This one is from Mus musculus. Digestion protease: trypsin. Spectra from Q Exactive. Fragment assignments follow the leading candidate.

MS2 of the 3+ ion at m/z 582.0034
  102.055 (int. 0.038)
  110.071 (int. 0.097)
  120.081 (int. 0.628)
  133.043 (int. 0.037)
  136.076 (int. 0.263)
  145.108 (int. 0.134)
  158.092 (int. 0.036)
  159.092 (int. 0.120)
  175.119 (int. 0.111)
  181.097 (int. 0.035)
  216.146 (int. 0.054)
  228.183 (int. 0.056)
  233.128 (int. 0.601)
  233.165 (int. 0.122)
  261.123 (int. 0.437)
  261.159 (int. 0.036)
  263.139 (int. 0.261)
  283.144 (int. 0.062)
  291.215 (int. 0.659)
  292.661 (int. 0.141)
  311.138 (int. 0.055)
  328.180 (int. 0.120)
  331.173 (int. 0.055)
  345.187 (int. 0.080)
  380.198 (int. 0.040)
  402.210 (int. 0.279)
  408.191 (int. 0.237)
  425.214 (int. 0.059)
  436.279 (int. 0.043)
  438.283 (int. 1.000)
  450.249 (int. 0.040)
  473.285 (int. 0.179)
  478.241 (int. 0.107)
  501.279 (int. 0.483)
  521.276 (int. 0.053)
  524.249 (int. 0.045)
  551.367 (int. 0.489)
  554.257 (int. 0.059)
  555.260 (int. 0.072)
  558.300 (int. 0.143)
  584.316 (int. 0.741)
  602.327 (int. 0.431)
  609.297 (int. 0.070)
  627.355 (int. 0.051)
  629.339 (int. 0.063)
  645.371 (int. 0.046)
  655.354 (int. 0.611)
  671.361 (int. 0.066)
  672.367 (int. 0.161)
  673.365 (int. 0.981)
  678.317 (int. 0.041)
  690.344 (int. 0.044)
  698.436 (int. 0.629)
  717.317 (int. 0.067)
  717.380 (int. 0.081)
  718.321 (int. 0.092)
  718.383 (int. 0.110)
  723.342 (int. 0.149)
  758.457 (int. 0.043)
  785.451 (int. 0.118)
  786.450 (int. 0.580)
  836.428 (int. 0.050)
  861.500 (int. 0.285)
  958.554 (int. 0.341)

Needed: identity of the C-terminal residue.
K = lysine.

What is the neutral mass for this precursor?
Multiplying (m/z − 1.00728) by 3 gives a neutral mass of 1742.988 Da.

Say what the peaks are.
291.22 -> y1 | 438.28 -> y2 | 551.37 -> y3 | 698.44 -> y4 | 861.50 -> y5 | 958.55 -> y6 | 216.15 -> b1 | 345.19 -> b2 | 402.21 -> b3 | 501.28 -> b4 | 602.33 -> b5 | 673.37 -> b6 | 786.45 -> b7 | 584.32 -> b5-H2O | 655.35 -> b6-H2O | 473.29 -> a4 | 645.37 -> a6 | 758.46 -> a7 | 233.13 -> int PY-CO | 233.17 -> int FL-CO | 261.12 -> int PY | 261.16 -> int FL | 283.14 -> int YF-CO | 311.14 -> int YF | 408.19 -> int PYF | 521.28 -> int LPYF | 102.06 -> imm(E) | 120.08 -> imm(F) | 136.08 -> imm(Y) | 145.11 -> whole tag

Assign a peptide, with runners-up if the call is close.
(itraq4)-AEGVTALPYFLFK(itraq4) 0.99

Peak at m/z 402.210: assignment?
m/z 402.210 is b3: the first 3 residues (AEG), charge 1+.

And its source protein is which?
Ubiquitin-like modifier-activating enzyme ATG7 (Atg7, Q9D906), residues 186 to 198.

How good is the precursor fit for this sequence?
The error is +1.9 ppm relative to the theoretical m/z of 582.0023.

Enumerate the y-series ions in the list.
y1, y2, y3, y4, y5 and y6.